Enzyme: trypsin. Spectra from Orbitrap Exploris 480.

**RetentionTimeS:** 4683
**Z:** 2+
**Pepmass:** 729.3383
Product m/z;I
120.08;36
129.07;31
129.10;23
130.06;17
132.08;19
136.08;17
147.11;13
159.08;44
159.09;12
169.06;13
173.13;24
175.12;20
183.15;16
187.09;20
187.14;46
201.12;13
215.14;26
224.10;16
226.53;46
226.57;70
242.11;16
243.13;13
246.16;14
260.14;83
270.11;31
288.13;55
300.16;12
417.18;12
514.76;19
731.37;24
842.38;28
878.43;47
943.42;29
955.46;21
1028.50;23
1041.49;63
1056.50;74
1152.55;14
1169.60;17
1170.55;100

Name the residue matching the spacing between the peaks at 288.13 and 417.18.
A residue mass of 129.04, that of glutamate (E), matches the observed gap of 129.05.

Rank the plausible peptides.
TWEYFNELEAR (prob. 0.99)

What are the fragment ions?
175.12 y1, 246.16 y2, 731.37 y6, 878.43 y7, 1041.49 y8, 1170.55 y9, 288.13 b2, 417.18 b3, 1152.55 y9-18, 260.14 a2, 215.14 internal EL-28, 243.13 internal EL, 120.08 imm(F), 136.08 imm(Y), 159.09 imm(W)

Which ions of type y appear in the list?
y1, y2, y6, y7, y8 and y9.

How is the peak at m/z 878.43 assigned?
m/z 878.43 is labelled y7, which refers to the last 7 residues (FNELEAR), charge 1+.

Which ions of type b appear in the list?
b2 and b3.

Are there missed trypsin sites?
No, none.